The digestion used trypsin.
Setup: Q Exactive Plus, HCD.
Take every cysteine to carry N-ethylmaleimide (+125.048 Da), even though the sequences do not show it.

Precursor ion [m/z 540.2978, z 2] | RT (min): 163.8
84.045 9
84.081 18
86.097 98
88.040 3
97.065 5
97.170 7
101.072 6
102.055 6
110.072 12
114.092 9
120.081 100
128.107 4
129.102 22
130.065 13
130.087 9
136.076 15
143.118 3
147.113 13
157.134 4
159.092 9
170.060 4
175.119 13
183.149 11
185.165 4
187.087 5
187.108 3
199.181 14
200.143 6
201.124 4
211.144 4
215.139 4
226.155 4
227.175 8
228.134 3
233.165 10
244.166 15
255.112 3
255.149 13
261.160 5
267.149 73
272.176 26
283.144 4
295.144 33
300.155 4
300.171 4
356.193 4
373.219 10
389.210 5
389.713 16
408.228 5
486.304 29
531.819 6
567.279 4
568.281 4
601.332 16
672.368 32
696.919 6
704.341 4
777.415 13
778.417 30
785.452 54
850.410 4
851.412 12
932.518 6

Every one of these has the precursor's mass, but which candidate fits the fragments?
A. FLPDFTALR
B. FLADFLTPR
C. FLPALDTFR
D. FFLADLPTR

It is D, FFLADLPTR. How many b and y ions match? 3 for A, 6 for B, 3 for C and 9 for D.

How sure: 99%
Peak assignments:
* 175.119 = y1
* 373.219 = y3
* 486.304 = y4
* 601.332 = y5
* 672.368 = y6
* 785.452 = y7
* 932.518 = y8
* 295.144 = b2
* 408.228 = b3
* 356.193 = y3-NH3
* 267.149 = a2
* 183.149 = LP-CO internal
* 211.144 = LP internal
* 233.165 = FL-CO internal
* 261.160 = FL internal
* 300.155 = LAD internal
* 86.097 = L/I immonium
* 88.040 = D immonium
* 120.081 = F immonium